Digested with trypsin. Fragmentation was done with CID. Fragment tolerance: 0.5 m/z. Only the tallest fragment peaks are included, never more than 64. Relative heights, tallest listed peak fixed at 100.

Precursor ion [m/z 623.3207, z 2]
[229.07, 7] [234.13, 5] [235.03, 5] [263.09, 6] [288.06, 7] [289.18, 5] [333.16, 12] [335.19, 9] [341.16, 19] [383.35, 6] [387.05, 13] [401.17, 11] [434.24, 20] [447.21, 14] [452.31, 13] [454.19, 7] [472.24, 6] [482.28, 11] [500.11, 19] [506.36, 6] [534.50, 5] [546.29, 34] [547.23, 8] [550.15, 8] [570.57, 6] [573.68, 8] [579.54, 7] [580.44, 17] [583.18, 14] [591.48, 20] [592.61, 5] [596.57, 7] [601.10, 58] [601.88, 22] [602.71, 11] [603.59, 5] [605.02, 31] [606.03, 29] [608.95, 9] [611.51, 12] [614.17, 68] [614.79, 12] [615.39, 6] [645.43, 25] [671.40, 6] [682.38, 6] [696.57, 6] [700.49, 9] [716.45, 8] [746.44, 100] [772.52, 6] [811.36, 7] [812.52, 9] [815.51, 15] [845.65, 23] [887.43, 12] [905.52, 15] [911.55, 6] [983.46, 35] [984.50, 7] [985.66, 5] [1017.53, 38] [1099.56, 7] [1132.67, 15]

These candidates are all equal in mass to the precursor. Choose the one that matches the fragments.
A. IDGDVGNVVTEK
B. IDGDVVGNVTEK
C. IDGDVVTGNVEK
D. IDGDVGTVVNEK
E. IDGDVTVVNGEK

Option E. b and y ions matched: 9 for A, 8 for B, 10 for C, 8 for D and 14 for E.

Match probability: 99%
Interpreted peaks:
- b2, 229.07
- y3, 333.16
- b4, 401.17
- y4, 447.21
- a5, 472.24
- b5-H2O, 482.28
- b5, 500.11
- y5, 546.29
- y5 M+1, 547.23
- b6, 601.10
- precursor-H2O++, 614.17
- y6, 645.43
- b7-H2O, 682.38
- b7, 700.49
- y7, 746.44
- y10, 1017.53
- b11, 1099.56
- y11, 1132.67